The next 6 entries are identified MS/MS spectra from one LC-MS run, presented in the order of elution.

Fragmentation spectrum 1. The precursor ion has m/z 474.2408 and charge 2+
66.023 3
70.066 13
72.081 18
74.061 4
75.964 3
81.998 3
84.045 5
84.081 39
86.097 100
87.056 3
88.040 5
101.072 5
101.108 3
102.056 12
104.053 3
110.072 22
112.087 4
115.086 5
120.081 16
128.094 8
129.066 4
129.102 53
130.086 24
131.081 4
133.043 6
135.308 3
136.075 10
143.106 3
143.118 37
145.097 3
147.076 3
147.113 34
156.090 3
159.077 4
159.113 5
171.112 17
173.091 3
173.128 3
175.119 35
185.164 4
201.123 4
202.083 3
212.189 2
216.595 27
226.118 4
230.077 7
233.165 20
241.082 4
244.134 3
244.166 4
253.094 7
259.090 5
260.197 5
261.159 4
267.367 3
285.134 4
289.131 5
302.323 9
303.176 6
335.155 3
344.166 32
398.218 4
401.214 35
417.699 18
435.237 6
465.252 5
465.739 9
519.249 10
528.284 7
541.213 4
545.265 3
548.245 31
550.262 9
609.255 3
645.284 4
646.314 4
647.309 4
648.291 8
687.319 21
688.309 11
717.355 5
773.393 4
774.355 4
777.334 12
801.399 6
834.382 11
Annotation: y1 (147.113) | y3 (435.237) | y4 (550.262) | y5 (687.319) | y5++ (344.166) | y6 (834.382) | y6++ (417.699) | b2 (261.159) | b3 (398.218) | y1-H2O (129.102) | y1-NH3 (130.086) | y5-H2O++ (335.155) | a2 (233.165) | internal-HDC[Carbamidomethyl]K (541.213) | imm K-NH3 (84.081) | imm L/I (86.097) | imm D (88.040) | imm K (101.108) | imm H (110.072) | imm F (120.081) | imm C(cam) (133.043)
Top candidate: IFHDC[Carbamidomethyl]KK (confidence 0.98)
Mods: carbamidomethylation on C5; Precursor error: -2.6 ppm; Explained intensity: 47%; Protein's organism: Giardia duodenalis; Measured neutral mass: 946.467 Da; Residues whose order the peaks leave open: C5-K6

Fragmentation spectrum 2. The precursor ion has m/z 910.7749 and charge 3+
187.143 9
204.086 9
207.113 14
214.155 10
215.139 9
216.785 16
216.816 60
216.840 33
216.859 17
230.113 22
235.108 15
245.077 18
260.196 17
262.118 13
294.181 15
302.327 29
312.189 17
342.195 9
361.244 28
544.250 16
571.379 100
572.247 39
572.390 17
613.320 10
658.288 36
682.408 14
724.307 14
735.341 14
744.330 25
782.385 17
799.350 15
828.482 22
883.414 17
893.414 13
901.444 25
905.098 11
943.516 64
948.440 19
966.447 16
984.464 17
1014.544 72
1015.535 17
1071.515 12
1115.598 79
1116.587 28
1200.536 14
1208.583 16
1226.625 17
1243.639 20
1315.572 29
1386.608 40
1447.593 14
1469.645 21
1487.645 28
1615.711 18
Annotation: y2 (260.196) | y3 (361.244) | y5 (571.379) | y7 (828.482) | y8 (943.516) | y9 (1014.544) | y10 (1115.598) | y11 (1243.639) | b2 (235.108) | b5 (572.247) | b7 (782.385) | b8 (883.414) | b9 (984.464) | b10 (1071.515) | b11 (1200.536) | b12 (1315.572) | b12++ (658.288) | b13 (1386.608) | b14 (1487.645) | b14++ (744.330) | b15 (1615.711) | y6-NH3 (682.408) | y11-NH3 (1226.625) | y11-H2O++ (613.320) | y18-NH3++ (966.447) | b14-H2O (1469.645) | b14-H2O++ (735.341) | b15-H2O++ (799.350) | a2 (207.113) | a5 (544.250) | prec-NH3+++ (905.098) | internal-LT-CO (187.143) | internal-LT (215.139) | internal-TQ (230.113) | internal-ED (245.077) | internal-PLT-H2O (294.181) | internal-PLT (312.189)
Top candidate: YAAEHPLTTSEDATQTADEQPLTIK (confidence 0.99)
Mods: none; Precursor error: -0.1 ppm; Explained intensity: 73%; Measured neutral mass: 2729.303 Da; Residues whose order the peaks leave open: Y1-A2, A3-H5, P6-L7, E19-Q20, P21-L22, I24-K25

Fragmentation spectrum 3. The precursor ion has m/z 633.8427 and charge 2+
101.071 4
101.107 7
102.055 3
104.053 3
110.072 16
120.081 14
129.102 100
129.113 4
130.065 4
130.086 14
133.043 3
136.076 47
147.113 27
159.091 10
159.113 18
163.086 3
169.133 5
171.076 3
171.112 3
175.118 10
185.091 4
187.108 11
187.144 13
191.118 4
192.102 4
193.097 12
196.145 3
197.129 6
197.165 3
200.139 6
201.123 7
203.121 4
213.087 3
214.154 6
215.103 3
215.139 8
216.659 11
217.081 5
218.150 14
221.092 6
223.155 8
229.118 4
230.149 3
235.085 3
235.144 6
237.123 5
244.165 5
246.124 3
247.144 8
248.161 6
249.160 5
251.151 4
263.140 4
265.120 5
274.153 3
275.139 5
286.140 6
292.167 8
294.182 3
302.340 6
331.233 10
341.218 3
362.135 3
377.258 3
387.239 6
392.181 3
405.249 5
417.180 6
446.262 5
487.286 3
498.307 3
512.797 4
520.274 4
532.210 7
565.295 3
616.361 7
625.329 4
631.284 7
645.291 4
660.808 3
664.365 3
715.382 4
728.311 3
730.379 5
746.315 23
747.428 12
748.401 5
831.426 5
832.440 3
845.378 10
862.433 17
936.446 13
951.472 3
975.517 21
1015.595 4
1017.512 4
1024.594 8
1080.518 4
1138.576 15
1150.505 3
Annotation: y1 (147.113) | y2 (218.150) | y3 (331.233) | y4 (446.262) | y6 (616.361) | y8 (862.433) | y9 (975.517) | y10 (1138.576) | b2 (292.167) | b3 (405.249) | b4 (520.274) | b8 (936.446) | y1-H2O (129.102) | y1-NH3 (130.086) | y2-H2O (200.139) | y2-NH3 (201.123) | y7-NH3 (730.379) | b2-H2O (274.153) | b2-NH3 (275.139) | b3-H2O (387.239) | a1 (101.107) | a3 (377.258) | prec-NH3++ (625.329) | internal-GLD (286.140) | internal-YID (392.181) | internal-IDMG (417.180) | imm M (104.053) | imm Y (136.076)
Top candidate: KYIDMGLDIAK (confidence 0.99)
Mods: none; Precursor error: +1.5 ppm; Explained intensity: 47%; Measured neutral mass: 1265.671 Da; Residues whose order the peaks leave open: G6-L7

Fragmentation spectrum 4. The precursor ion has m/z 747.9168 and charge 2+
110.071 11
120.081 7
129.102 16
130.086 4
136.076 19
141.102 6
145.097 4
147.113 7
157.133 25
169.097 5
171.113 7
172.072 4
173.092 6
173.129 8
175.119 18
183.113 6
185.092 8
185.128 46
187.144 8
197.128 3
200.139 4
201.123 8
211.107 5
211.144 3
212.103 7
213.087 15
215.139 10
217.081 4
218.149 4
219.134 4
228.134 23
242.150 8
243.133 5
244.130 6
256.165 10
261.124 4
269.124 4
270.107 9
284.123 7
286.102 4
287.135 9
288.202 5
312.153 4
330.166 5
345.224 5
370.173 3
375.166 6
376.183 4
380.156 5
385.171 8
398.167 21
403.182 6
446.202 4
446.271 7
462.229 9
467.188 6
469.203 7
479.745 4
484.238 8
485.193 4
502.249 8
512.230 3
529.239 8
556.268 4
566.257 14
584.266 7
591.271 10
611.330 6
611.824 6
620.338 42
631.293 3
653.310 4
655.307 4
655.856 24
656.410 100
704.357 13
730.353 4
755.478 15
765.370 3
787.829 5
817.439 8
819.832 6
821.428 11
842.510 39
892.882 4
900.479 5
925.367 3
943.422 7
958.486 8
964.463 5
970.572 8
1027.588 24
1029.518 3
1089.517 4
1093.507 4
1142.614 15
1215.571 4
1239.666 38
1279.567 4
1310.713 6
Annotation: y1 (175.119) | y2 (288.202) | y3 (345.224) | y4 (446.271) | y6 (656.410) | y7 (755.478) | y8 (842.510) | y9 (970.572) | y10 (1027.588) | y11 (1142.614) | y12 (1239.666) | y12++ (620.338) | y13 (1310.713) | y13++ (655.856) | b2 (185.128) | b3 (256.165) | y12-H2O++ (611.330) | y12-NH3++ (611.824) | a2 (157.133) | internal-AP-CO (141.102) | internal-AP (169.097) | internal-GL (171.113) | internal-PD-CO (185.092) | internal-IT-CO (187.144) | internal-VP (197.128) | internal-PI (211.144) | internal-PD (213.087) | internal-IT (215.139) | internal-PDG (270.107) | internal-APD (284.123) | internal-PDGQ (398.167) | internal-PDGQSV (584.266)
Top candidate: AIAPDGQSVPITGLR (confidence 0.99)
Mods: none; Precursor error: -0.8 ppm; Explained intensity: 56%; Protein's organism: Giardia duodenalis; Measured neutral mass: 1493.819 Da; Residues whose order the peaks leave open: A1-I2, P10-I11

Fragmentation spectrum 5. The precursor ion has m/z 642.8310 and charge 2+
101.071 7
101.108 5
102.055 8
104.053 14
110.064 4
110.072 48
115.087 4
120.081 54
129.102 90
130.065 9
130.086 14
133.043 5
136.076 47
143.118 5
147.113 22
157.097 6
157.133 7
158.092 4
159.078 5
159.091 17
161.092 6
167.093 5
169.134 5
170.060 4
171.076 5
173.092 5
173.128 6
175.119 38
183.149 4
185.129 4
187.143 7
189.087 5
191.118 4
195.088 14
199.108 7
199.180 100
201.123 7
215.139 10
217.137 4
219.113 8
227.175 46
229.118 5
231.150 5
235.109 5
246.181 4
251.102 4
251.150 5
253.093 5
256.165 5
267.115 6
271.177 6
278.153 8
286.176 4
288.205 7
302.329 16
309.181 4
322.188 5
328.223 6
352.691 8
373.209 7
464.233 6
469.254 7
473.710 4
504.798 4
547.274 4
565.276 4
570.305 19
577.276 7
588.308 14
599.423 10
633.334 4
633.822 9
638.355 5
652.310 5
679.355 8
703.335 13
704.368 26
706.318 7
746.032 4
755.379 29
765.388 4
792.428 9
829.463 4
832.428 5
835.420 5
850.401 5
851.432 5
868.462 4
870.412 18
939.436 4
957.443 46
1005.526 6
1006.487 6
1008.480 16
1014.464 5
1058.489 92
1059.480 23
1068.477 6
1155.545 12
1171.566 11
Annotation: y1 (175.119) | y2 (322.188) | y3 (469.254) | y4 (570.305) | y6 (755.379) | y7 (870.412) | y8 (957.443) | y9 (1058.489) | y10 (1171.566) | b2 (227.175) | b3 (328.223) | y1-NH3 (158.092) | y8-H2O (939.436) | a2 (199.180) | prec-H2O++ (633.822) | imm F (120.081)
Top candidate: ILTSDNATFFR (confidence 0.99)
Mods: none; Precursor error: -2.8 ppm; Explained intensity: 39%; Measured neutral mass: 1283.647 Da; Residues whose order the peaks leave open: N6-A7

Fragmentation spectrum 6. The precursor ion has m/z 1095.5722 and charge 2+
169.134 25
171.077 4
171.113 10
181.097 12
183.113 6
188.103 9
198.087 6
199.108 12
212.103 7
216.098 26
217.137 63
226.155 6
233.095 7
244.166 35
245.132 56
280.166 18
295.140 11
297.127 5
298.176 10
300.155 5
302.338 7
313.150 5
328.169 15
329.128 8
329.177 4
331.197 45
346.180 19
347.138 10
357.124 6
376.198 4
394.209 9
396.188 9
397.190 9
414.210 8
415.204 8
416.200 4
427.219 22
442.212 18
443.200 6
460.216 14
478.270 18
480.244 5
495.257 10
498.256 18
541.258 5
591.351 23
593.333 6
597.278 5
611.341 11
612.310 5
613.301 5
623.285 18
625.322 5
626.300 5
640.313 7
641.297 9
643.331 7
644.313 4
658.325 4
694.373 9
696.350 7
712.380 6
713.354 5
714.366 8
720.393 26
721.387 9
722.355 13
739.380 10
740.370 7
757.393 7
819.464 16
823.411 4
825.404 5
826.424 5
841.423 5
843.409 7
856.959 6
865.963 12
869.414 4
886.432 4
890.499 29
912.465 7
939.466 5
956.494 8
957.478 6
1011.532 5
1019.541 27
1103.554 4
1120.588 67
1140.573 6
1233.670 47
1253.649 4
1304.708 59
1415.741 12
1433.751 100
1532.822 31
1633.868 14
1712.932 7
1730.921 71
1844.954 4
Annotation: y2 (244.166) | y3 (331.197) | y4 (478.270) | y5 (591.351) | y6 (720.393) | y7 (819.464) | y8 (890.499) | y9 (1019.541) | y10 (1120.588) | y11 (1233.670) | y12 (1304.708) | y13 (1433.751) | y14 (1532.822) | y15 (1633.868) | y16 (1730.921) | y16++ (865.963) | y17 (1844.954) | b2 (245.132) | b3 (346.180) | b6 (658.325) | b7 (757.393) | b8 (886.432) | b9 (957.478) | y2-H2O (226.155) | y10-NH3 (1103.554) | y13-H2O (1415.741) | y16-H2O++ (856.959) | b3-H2O (328.169) | b4-H2O (442.212) | b4-NH3 (443.200) | b6-H2O (640.313) | b6-NH3 (641.297) | b7-H2O (739.380) | b7-NH3 (740.370) | b8-NH3 (869.414) | b9-H2O (939.466) | a2 (217.137) | internal-AV (171.113) | internal-PT-H2O (181.097) | internal-TN-CO (188.103) | internal-TN-H2O (198.087) | internal-PT (199.108) | internal-NP (212.103) | internal-TN (216.098) | internal-MT (233.095) | internal-PTV-H2O (280.166) | internal-TNP-H2O (295.140) | internal-PTV (298.176) | internal-VEA (300.155) | internal-TNP (313.150) | internal-MTN-H2O (329.128) | internal-MTN (347.138) | internal-PTVE (427.219) | internal-PTVEA (498.256) | internal-PTVEAL (611.341)
Top candidate: IMTNPTVEALTEAVELFSPK (confidence 0.99)
Mods: none; Precursor error: +0.4 ppm; Explained intensity: 77%; Measured neutral mass: 2189.130 Da; Residues whose order the peaks leave open: I1-M2, P19-K20

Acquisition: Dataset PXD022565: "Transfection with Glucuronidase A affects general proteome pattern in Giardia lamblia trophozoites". Origin (species): Giardia duodenalis assemblage B. Digestion: trypsin. Mass spectrometer Q Exactive HF, fragmentation HCD.